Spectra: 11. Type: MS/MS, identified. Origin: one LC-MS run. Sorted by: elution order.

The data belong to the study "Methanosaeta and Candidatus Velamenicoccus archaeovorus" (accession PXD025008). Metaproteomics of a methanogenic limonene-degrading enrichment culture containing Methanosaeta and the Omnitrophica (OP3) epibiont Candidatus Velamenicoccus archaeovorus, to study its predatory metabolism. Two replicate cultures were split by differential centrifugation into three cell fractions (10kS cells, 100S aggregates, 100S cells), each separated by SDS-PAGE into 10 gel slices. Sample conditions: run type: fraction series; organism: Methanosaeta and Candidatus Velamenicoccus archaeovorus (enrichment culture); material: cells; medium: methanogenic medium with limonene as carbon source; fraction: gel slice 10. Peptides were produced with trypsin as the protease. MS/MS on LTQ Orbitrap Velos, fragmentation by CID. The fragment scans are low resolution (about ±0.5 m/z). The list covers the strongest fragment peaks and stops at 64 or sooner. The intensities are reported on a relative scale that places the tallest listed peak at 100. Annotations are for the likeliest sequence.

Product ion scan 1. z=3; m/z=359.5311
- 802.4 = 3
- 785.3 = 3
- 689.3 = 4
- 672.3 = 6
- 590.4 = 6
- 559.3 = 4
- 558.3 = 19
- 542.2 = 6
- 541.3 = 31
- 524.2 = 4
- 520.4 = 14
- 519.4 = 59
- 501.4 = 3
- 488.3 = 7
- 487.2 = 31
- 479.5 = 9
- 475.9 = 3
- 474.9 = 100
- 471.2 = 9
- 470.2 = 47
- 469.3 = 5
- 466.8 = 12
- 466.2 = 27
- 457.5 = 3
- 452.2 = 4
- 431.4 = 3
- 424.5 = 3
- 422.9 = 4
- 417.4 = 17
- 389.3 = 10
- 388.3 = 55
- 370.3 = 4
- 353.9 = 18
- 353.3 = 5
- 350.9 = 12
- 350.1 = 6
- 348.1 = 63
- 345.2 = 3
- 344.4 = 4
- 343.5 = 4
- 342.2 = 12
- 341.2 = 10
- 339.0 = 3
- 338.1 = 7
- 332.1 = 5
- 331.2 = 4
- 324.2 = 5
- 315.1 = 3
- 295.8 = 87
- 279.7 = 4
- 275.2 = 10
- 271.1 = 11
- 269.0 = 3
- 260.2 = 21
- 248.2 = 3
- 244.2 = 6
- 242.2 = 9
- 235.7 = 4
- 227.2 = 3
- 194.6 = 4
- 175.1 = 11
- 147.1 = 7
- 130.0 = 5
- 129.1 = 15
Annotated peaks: 147.1 (y1 +K), 275.2 (y2 +K), 388.3 (y3 +L), 519.4 (y4 +M), 260.2 (y4(2+)), 590.4 (y5 +A), 295.8 (y5(2+)), 417.4 (y7(2+) +NE), 474.9 (y8(2+) +D), 487.2 (b4), 558.3 (b5 +A), 279.7 (b5(2+)), 689.3 (b6 +M), 802.4 (b7 +L), 129.1 (y1-18), 370.3 (y3-18), 341.2 (b3-17), 469.3 (b4-18), 672.3 (b6-17), 353.9 (prec-18(3+)), 389.3 (y3 isotope), 488.3 (b4 isotope), 520.4 (y4 isotope), 559.3 (b5 isotope)
First choice: KDNEAMLKK
How sure: 0.99
Lower-ranked matches: n/a

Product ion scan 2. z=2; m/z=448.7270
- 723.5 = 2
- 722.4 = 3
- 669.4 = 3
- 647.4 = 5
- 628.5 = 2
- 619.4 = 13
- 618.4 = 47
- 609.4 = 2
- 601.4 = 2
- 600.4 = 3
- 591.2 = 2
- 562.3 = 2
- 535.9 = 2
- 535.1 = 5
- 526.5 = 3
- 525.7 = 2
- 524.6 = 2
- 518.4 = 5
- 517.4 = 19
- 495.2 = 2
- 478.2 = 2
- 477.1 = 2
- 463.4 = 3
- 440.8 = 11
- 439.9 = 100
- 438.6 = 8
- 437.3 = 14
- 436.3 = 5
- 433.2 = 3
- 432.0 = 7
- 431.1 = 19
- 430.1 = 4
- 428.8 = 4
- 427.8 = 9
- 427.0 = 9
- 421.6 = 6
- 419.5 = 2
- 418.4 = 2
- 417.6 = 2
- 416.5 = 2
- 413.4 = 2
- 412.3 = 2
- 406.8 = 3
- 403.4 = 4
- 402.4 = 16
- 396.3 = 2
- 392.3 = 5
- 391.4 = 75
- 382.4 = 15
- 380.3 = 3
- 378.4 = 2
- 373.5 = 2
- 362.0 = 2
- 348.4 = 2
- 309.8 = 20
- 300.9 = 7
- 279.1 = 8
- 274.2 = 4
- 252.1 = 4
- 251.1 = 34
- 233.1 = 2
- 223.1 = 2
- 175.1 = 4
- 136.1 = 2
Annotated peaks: 175.1 (y1 +R), 274.2 (y2 +V), 402.4 (y3 +K), 517.4 (y4 +D), 618.4 (y5 +T), 309.8 (y5(2+)), 391.4 (y6(2+) +Y), 279.1 (b2 +DY), 380.3 (b3 +T), 495.2 (b4 +D), 722.4 (b6 +KV), 600.4 (y5-18), 382.4 (y6-18(2+)), 477.1 (b4-18), 251.1 (a2), 439.9 (prec-18(2+)), 403.4 (y3 isotope), 518.4 (y4 isotope), 619.4 (y5 isotope), 723.5 (b6 isotope)
First choice: DYTDKVR
How sure: 0.99
Lower-ranked matches: n/a

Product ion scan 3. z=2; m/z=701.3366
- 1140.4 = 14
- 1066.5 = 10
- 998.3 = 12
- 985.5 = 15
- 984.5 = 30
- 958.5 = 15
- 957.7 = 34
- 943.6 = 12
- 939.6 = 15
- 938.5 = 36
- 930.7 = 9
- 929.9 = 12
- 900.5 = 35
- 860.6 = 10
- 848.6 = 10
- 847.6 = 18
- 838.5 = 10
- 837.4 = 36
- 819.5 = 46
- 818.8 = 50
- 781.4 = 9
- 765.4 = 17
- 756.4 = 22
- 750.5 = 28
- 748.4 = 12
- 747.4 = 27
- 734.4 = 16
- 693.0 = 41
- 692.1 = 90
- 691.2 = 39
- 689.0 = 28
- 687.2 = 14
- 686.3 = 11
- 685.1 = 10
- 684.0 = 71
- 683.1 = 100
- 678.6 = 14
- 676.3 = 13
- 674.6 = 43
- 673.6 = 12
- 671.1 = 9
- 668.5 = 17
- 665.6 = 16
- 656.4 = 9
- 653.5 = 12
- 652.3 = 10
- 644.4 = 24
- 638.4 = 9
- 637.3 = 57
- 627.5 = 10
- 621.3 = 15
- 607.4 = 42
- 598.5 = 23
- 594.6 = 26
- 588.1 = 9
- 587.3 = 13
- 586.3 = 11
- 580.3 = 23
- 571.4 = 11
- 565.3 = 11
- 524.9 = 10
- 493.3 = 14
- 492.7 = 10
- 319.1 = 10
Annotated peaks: 493.3 (y5), 580.3 (y6 +S), 637.3 (y7 +G), 750.5 (y8 +L), 837.4 (y9 +S), 938.5 (y10 +T), 1066.5 (y11 +Q), 607.4 (y12(2+) +F), 565.3 (b5), 652.3 (b6 +S), 765.4 (b7 +L), 747.4 (b7-18), 692.1 (prec-18(2+)), 638.4 (y7 isotope), 748.4 (b7-18 isotope), 838.5 (y9 isotope), 939.6 (y10 isotope)
First choice: GMFQTSLGSTGSTK
How sure: 0.99
Lower-ranked matches: n/a

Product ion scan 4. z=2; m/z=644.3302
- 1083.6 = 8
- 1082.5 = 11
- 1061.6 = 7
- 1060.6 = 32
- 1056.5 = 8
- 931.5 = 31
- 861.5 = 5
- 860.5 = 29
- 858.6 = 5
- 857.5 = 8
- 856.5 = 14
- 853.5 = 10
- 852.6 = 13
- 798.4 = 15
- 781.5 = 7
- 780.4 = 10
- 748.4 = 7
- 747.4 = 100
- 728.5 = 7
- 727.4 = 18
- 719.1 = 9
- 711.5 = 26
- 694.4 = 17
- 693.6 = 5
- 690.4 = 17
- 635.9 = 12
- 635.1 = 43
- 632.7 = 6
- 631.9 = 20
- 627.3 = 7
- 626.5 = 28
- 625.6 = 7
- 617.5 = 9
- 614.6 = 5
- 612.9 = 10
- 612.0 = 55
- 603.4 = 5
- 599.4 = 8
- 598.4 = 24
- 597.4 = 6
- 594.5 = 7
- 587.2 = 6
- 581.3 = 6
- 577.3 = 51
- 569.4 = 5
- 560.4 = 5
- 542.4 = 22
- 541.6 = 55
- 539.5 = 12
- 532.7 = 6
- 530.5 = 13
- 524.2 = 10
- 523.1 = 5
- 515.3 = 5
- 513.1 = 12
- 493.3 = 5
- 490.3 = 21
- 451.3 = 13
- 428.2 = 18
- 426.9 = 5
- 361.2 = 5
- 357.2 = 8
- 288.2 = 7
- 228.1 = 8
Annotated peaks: 361.2 (y3 +EGR), 490.3 (y4 +E), 577.3 (y5 +S), 690.4 (y6 +L), 747.4 (y7 +G), 860.5 (y8 +L), 931.5 (y9 +A), 1060.6 (y10 +E), 228.1 (b2 +NL), 357.2 (b3 +E), 428.2 (b4 +A), 598.4 (b6 +LG), 711.5 (b7 +L), 798.4 (b8 +S), 1056.5 (b10 +EE), 560.4 (y5-17), 581.3 (b6-17), 693.6 (b7-18), 694.4 (b7-17), 780.4 (b8-18), 635.1 (prec-18(2+)), 599.4 (b6 isotope), 748.4 (y7 isotope), 861.5 (y8 isotope), 1061.6 (y10 isotope)
First choice: NLEALGLSEEGR
How sure: 0.99
Lower-ranked matches: n/a

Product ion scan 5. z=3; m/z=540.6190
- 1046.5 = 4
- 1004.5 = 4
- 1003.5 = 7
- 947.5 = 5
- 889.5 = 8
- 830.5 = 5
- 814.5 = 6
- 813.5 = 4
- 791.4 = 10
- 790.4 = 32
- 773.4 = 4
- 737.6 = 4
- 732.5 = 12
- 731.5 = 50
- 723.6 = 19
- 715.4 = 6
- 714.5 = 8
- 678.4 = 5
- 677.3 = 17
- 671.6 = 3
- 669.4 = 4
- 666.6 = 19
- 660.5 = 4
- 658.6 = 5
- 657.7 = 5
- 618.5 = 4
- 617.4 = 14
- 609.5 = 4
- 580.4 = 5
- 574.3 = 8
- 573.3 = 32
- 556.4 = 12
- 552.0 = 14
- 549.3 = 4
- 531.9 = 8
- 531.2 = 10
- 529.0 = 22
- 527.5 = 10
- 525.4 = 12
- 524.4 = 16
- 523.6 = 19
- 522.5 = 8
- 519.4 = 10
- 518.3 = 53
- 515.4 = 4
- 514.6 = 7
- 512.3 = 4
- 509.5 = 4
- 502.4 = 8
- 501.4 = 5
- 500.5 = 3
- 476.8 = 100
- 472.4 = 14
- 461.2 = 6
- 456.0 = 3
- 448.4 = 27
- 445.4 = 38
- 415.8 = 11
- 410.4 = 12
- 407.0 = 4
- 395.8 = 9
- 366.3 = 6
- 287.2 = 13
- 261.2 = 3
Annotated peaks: 461.2 (y4), 518.3 (y5 +G), 617.4 (y6 +V), 731.5 (y7 +N), 366.3 (y7(2+)), 830.5 (y8 +V), 415.8 (y8(2+)), 472.4 (y9(2+) +I), 666.6 (y12(2+) +PYQ), 723.6 (y13(2+) +N), 549.3 (b5), 677.3 (b6 +Q), 790.4 (b7 +I), 395.8 (b7(2+)), 889.5 (b8 +V), 445.4 (b8(2+)), 1003.5 (b9 +N), 502.4 (b9(2+)), 552.0 (b10(2+) +V), 580.4 (b11(2+) +G), 737.6 (b14(2+) +SLN), 501.4 (y5-17), 813.5 (y8-17), 527.5 (y10-18(2+)), 531.2 (b5-18), 773.4 (b7-17), 714.5 (y13-18(2+) or y7-17), 519.4 (y5 isotope), 618.5 (y6 isotope), 678.4 (b6 isotope), 732.5 (y7 isotope), 791.4 (b7 isotope), 1004.5 (b9 isotope)
First choice: SSNPYQIVNVGSLNK
How sure: 0.99
Lower-ranked matches: n/a

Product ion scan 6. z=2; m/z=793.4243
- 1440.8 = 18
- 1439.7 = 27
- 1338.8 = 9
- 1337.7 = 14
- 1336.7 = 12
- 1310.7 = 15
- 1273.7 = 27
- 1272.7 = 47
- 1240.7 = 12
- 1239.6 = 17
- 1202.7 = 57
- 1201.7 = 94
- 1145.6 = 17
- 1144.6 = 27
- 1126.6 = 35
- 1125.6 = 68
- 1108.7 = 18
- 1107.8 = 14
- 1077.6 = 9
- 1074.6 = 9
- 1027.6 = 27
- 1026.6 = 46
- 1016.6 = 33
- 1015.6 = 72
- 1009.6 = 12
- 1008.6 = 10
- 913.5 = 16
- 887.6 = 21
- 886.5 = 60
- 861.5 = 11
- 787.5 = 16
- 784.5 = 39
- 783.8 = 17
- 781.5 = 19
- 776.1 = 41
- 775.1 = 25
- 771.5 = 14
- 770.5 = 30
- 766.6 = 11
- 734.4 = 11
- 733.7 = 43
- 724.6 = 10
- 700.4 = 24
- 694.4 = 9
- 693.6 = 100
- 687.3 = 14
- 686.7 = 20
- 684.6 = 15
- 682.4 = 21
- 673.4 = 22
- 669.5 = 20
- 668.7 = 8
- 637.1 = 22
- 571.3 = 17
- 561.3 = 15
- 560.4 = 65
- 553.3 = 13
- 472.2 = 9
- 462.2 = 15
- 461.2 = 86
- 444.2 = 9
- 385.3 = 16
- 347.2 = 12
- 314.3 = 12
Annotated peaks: 347.2 (y3 +AEK), 461.2 (y4 +N), 560.4 (y5 +V), 673.4 (y6 +I), 787.5 (y7 +N), 886.5 (y8 +V), 1015.6 (y9 +E), 1144.6 (y10 +E), 1201.7 (y11 +G), 1272.7 (y12 +A), 637.1 (y12(2+)), 693.6 (y13(2+) +L), 314.3 (b3 +SLL), 385.3 (b4 +A), 571.3 (b6 +GE), 700.4 (b7 +E), 913.5 (b9 +VN), 1026.6 (b10 +I), 1125.6 (b11 +V), 1239.6 (b12 +N), 1310.7 (b13 +A), 1439.7 (b14 +E), 444.2 (y4-17), 770.5 (y7-17), 553.3 (b6-18), 682.4 (b7-18), 781.5 (b8-18), 1008.6 (b10-18), 1009.6 (b10-17), 1108.7 (b11-17), 784.5 (prec-18(2+)), 462.2 (y4 isotope), 561.3 (y5 isotope), 771.5 (y7-17 isotope), 887.6 (y8 isotope), 1016.6 (y9 isotope), 1027.6 (b10 isotope), 1126.6 (b11 isotope), 1145.6 (y10 isotope), 1202.7 (y11 isotope), 1240.7 (b12 isotope), 1273.7 (y12 isotope), 1440.8 (b14 isotope)
First choice: SLLAGEEVNIVNAEK
How sure: 0.99
Lower-ranked matches: n/a

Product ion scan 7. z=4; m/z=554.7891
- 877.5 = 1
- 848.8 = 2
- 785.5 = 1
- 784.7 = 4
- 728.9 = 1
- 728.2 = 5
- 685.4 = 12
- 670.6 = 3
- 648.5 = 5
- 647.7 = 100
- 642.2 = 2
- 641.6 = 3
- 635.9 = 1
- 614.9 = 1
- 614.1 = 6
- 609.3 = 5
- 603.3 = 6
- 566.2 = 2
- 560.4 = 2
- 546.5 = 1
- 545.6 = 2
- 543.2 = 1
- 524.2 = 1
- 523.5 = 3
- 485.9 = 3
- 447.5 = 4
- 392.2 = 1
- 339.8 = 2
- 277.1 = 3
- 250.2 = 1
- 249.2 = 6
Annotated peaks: 614.1 (y11(2+)), 670.6 (y12(2+) +L), 447.5 (y12(3+)), 728.2 (y13(2+) +D), 485.9 (y13(3+)), 784.7 (y14(2+) +I), 523.5 (y14(3+)), 848.8 (y15(2+) +Q), 609.3 (y16(3+) +E), 647.7 (y17(3+) +D), 685.4 (y18(3+) +L), 277.1 (b2 +YL), 249.2 (a2)
First choice: YLDEQIDLGAYKEGPHVLR
How sure: 0.99
Lower-ranked matches: n/a

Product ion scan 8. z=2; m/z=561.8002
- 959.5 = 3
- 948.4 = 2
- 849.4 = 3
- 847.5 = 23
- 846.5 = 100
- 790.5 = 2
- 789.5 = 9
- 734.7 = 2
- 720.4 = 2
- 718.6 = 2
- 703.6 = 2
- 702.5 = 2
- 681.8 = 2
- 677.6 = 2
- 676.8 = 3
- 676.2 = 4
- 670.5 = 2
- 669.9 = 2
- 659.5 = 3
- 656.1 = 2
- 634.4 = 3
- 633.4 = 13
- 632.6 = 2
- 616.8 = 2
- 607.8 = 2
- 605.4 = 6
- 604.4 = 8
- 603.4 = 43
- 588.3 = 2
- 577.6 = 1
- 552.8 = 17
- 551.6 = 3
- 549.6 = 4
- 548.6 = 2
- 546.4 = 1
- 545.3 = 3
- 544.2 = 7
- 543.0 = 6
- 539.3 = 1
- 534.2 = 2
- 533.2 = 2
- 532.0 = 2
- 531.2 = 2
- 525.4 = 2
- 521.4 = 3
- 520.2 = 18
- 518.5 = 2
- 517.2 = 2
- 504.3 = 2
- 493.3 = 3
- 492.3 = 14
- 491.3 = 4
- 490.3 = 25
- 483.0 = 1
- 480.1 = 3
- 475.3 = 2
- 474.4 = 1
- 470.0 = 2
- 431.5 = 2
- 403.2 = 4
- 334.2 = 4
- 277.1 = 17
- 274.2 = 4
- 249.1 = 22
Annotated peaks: 274.2 (y2 +VR), 403.2 (y3 +E), 490.3 (y4 +S), 603.4 (y5 +L), 789.5 (y6 +W), 846.5 (y7 +G), 959.5 (y8 +L), 277.1 (b2 +YL), 334.2 (b3 +G), 520.2 (b4 +W), 633.4 (b5 +L), 849.4 (b7 +SE), 249.1 (a2), 492.3 (a4), 552.8 (prec-18(2+)), 491.3 (y4 isotope), 521.4 (b4 isotope), 604.4 (y5 isotope), 634.4 (b5 isotope), 790.5 (y6 isotope), 847.5 (y7 isotope)
First choice: YLGWLSEVR
How sure: 0.99
Lower-ranked matches: n/a

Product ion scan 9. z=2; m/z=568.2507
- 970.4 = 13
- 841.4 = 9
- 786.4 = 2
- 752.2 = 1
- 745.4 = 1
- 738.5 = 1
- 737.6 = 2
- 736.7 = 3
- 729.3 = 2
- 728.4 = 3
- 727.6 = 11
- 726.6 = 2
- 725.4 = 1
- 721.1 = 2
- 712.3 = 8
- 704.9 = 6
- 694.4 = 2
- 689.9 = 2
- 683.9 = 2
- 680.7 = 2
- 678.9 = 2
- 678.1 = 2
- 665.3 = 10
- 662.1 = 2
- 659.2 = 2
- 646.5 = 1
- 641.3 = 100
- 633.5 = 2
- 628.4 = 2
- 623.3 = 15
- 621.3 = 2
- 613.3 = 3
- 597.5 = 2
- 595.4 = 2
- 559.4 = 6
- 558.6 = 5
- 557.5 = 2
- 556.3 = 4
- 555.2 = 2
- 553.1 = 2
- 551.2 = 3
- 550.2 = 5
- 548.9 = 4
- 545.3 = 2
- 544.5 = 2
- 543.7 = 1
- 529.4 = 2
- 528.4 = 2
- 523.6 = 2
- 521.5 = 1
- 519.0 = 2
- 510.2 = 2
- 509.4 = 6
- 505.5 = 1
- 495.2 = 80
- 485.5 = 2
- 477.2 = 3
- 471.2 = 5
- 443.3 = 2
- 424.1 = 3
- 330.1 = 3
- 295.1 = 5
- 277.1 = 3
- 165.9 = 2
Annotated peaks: 295.1 (y2 +EF), 424.1 (y3 +E), 495.2 (y4 +A), 665.3 (y6 +GI), 471.2 (b4), 641.3 (b6 +GI), 712.3 (b7 +A), 841.4 (b8 +E), 970.4 (b9 +E), 277.1 (y2-18), 477.2 (y4-18), 623.3 (b6-18), 694.4 (b7-18), 613.3 (a6)
First choice: SYGYGIAEEF
How sure: 0.99
Lower-ranked matches: n/a

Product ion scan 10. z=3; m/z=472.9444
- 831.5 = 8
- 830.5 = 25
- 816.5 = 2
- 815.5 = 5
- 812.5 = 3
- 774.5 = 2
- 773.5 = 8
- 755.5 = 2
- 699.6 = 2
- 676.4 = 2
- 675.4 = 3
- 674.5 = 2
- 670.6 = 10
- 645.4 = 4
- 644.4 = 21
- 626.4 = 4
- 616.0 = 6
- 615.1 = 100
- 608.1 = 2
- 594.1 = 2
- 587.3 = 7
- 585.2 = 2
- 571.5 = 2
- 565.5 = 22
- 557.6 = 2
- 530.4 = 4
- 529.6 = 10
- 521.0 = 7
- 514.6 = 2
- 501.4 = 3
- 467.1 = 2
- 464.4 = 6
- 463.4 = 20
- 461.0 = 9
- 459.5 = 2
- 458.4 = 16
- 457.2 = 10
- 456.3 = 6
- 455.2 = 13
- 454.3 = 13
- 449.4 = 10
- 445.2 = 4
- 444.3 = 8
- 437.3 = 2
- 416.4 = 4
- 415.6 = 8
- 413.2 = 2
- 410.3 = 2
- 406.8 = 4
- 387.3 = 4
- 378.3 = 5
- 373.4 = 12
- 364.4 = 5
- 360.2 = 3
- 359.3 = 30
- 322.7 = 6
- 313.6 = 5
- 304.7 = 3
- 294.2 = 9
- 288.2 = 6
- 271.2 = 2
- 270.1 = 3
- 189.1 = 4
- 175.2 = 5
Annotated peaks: 175.2 (y1 +R), 359.3 (y3 +AL), 587.3 (y5 +ID), 294.2 (y5(2+)), 644.4 (y6 +G), 322.7 (y6(2+)), 615.1 (y11(2+)), 189.1 (b2 +ST), 773.5 (b7), 830.5 (b8 +G), 457.2 (y4-17), 755.5 (b7-18), 812.5 (b8-18), 463.4 (b9-18(2+)), 565.5 (y10(2+) or b11(2+)), 360.2 (y3 isotope), 645.4 (y6 isotope), 774.5 (b7 isotope), 831.5 (b8 isotope)
First choice: STVKLPFGIDALR
How sure: 0.99
Lower-ranked matches: n/a

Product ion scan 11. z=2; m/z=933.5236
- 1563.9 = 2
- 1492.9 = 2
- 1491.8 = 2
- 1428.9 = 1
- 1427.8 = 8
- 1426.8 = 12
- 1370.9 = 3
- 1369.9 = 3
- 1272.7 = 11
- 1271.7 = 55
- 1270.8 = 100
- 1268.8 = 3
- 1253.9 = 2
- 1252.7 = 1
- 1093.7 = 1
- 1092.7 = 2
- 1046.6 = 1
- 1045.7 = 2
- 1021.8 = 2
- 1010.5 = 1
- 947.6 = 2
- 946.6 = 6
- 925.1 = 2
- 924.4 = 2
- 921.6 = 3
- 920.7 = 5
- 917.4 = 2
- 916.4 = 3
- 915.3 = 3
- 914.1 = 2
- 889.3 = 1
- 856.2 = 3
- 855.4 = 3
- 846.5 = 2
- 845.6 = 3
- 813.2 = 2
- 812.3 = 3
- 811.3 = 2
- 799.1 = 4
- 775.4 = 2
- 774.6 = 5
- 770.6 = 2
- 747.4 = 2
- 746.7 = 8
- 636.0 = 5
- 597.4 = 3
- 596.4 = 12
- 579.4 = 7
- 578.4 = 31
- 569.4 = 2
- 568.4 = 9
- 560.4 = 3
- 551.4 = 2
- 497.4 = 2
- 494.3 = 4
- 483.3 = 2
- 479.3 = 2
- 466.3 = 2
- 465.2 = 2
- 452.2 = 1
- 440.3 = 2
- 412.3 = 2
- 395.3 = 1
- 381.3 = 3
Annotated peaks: 560.4 (y6), 774.6 (y8 +TI), 845.6 (y9 +A), 946.6 (y10 +T), 1270.8 (y13 +PQV), 636.0 (y13(2+)), 1369.9 (y14 +V), 1426.8 (y15 +G), 799.1 (y17(2+) +GI), 440.3 (b5), 497.4 (b6 +G), 596.4 (b7 +V), 920.7 (b10 +PQV), 1021.8 (b11 +T), 1492.9 (b16), 1563.9 (b17 +A), 568.4 (a7), 578.4 (b7-18 or y12-18(2+)), 597.4 (b7 isotope), 775.4 (y8 isotope), 846.5 (y9 isotope), 921.6 (b10 isotope), 947.6 (y10 isotope), 1271.7 (y13 isotope), 1370.9 (y14 isotope), 1427.8 (y15 isotope)
First choice: GVLGIGVPQVTATIDAAGAR
How sure: 0.99
Lower-ranked matches: n/a